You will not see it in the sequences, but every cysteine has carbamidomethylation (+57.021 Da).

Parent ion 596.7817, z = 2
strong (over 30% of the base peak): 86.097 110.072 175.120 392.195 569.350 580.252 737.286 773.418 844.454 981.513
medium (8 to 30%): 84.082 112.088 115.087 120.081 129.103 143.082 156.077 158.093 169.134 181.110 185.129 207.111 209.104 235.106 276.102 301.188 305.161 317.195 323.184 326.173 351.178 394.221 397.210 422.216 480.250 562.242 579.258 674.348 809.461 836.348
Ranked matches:
1) LATAVANCGCR: fairly high
Modified residues: only the fixed ones; Molecular formula: C46H81N17O16S2; Monoisotopic mass: 1191.5489 Da; Bond coverage: 4 of 10; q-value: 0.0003; Protein: D-alanyl-D-alanine carboxypeptidase DacC (dacC2, A0ABY3Z2E3); Protein positions: 532-542
Interpreted peaks: 86.10 = immonium L/I | 112.09 = immonium R-NH3 | 158.09 = y1-NH3 | 175.12 = y1 | 185.13 = b2 | 737.29 = y6 | 836.35 = y7

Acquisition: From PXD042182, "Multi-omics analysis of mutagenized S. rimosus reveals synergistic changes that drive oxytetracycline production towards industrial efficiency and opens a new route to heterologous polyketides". Sample species: Streptomyces rimosus subsp. rimosus. The sample: material: cells. Proteins were cut into peptides with trypsin. Measured on Q Exactive HF. Processing: isotope clusters collapsed and converted to charge 1; other peaks left as measured.